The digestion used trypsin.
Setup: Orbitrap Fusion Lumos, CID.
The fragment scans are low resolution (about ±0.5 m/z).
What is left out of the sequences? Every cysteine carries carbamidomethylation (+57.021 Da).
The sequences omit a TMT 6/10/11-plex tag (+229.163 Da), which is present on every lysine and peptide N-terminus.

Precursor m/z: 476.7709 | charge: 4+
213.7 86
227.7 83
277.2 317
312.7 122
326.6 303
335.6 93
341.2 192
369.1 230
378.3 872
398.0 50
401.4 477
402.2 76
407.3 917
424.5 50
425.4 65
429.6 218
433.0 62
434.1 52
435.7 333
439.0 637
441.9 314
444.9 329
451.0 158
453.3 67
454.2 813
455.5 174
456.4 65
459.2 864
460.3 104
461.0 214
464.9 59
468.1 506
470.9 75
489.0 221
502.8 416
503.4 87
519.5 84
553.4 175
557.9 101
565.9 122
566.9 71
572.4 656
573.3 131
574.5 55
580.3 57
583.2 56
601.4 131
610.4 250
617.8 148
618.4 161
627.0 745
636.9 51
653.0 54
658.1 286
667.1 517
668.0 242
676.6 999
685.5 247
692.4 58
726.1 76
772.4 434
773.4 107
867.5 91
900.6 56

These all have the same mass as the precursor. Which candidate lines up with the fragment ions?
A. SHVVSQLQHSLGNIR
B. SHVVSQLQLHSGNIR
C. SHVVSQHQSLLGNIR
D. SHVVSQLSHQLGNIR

SHVVSQHQSLLGNIR, choice C. Series b and y, matched ions: 18 for A, 16 for B, 27 for C and 18 for D.

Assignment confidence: confident
What each peak is: 676.6 = y12 2+ | 407.3 = b9 3+ | 459.2 = y4 | 454.2 = b2 | 627.0 = y11 2+ | 572.4 = y5 | 667.1 = b10 2+ | 772.4 = y7 | 502.8 = b7 2+ | 444.9 = b10 3+ | 277.2 = b3 2+ | 326.6 = b4 2+ | 658.1 = b10-H2O 2+ | 610.4 = b9 2+ | 685.5 = y6 | 553.4 = b3 | 451.0 = y8 2+ | 617.8 = y11-H2O 2+ | 573.3 = y5 M+1 | 601.4 = b9-H2O 2+ | 773.4 = y7 M+1 | 460.3 = y4 M+1 | 557.9 = b8-H2O 2+ | 335.6 = b7 3+ | 867.5 = b6 | 519.5 = y9 2+ | 227.7 = b2 2+ | 726.1 = y13 2+ | 583.2 = y10 2+ | 900.6 = y8